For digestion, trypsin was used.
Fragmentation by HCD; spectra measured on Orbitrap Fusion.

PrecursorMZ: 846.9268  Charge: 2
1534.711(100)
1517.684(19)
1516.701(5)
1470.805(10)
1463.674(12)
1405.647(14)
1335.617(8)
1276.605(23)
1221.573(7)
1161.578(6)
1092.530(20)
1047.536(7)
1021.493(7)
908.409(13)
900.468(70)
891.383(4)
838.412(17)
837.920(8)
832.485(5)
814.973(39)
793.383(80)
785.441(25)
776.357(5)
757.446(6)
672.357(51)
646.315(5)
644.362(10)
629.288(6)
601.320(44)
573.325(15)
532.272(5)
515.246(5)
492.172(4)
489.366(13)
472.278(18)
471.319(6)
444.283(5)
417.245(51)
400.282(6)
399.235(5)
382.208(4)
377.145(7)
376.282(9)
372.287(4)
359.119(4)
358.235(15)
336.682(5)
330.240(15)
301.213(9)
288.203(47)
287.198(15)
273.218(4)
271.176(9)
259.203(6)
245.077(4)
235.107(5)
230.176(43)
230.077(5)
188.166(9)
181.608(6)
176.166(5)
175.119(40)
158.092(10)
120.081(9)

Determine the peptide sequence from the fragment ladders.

The precursor has m/z 846.9268 and charge 2+, which gives a neutral mass of 1691.839 Da.

y series, read from the C-terminus, starting from water plus a proton (19.018):
y1 175.119: +156.101 = R
y2 288.203: +113.084 = L/I
y3 417.245: +129.042 = E
y4 532.272: +115.027 = D
y5 646.315: +114.043 = N
y6 793.383: +147.068 = F
y7 908.409: +115.026 = D
y8 1021.493: +113.084 = L/I
y9 1092.530: +71.037 = A
y10 1221.573: +129.043 = E
y11 1335.617: +114.044 = N
Between the last y ion and the whole peptide (MH+): 357.23 = a mass that would fit Q, or A + G, after taking off the terminal +229.16

Stepping through the b ions from the N-terminus, beginning from a proton (1.007):
b? 601.320: +600.313 = a gap, left open
b? 672.357: +71.037 = A
b? 785.441: +113.084 = L/I
b? 900.468: +115.027 = D
b? 1047.536: +147.068 = F
b? 1161.578: +114.042 = N
b? 1276.605: +115.027 = D
b? 1405.647: +129.042 = E
Gap between the last b ion and the whole peptide (MH+, less water): 269.19 = a mass that would fit L/I + R

Result: (357.23 Da)NEALDFNDELR, incomplete where a mass is shown. Each L may be isoleucine.

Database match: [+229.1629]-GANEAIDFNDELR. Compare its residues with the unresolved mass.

[+229.1629]-GA accounts for the 357.23 gap (calc. 357.222).
Whole peptide: calculated 1691.832 Da, measured 1691.839.

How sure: 99%
Peak labels:
175.119 y1
288.203 y2
417.245 y3
532.272 y4
646.315 y5
793.383 y6
908.409 y7
1021.493 y8
1092.530 y9
1221.573 y10
1335.617 y11
601.320 b4
672.357 b5
785.441 b6
900.468 b7
1047.536 b8
1161.578 b9
1276.605 b10
1405.647 b11
158.092 y1-NH3
271.176 y2-NH3
399.235 y3-H2O
515.246 y4-NH3
629.288 y5-NH3
776.357 y6-NH3
891.383 y7-NH3
837.920 parent-H2O++
838.412 parent-NH3++
230.077 ND internal
245.077 DE internal
359.119 NDE internal
377.145 DFN internal
492.172 DFND internal
120.081 imm(F)